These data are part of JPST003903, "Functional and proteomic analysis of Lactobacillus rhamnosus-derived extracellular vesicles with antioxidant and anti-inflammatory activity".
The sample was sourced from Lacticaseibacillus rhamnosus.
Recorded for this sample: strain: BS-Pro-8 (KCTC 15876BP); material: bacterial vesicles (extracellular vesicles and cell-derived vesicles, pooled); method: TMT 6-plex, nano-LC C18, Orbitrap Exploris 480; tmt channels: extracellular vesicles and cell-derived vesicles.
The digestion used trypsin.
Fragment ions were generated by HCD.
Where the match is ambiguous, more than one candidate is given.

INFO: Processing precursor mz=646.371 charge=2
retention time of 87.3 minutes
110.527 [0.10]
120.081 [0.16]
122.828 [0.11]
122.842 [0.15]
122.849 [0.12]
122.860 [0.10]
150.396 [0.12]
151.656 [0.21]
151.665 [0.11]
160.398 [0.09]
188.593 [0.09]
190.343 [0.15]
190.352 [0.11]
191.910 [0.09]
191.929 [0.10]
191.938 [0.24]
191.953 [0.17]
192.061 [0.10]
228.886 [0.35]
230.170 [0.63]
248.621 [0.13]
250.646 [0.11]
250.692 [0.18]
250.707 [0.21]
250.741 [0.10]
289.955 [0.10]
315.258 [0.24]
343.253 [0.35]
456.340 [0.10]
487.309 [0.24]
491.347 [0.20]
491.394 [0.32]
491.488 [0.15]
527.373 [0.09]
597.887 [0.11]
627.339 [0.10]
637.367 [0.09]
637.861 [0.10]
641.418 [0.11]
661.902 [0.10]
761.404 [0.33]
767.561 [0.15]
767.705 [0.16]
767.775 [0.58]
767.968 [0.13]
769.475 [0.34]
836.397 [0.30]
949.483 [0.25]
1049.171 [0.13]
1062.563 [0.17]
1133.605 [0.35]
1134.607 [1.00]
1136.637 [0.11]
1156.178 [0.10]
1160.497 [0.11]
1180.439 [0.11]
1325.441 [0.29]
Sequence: [+229.1629]-LLANAGFSNR (0.99)
Mods: a TMT 6/10/11-plex tag on the N-terminus; Calculated mass: 1290.7247 Da; Explained intensity: 25%; Backbone bonds with an ion: 5 of 9; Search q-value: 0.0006; Neutral mass: 1290.727 Da; Order taken from the database: A5-G6, F7-R10
Ion assignments: cleaved tag = 230.170, b1 = 343.253, b6 = 769.475, y8 = 836.397, y9 = 949.483, a1 = 315.258, imm(F) = 120.081, b4 = 641.418, prec-NH3++ = 637.861, b2 = 456.340, b3 = 527.373, prec-H2O++ = 637.367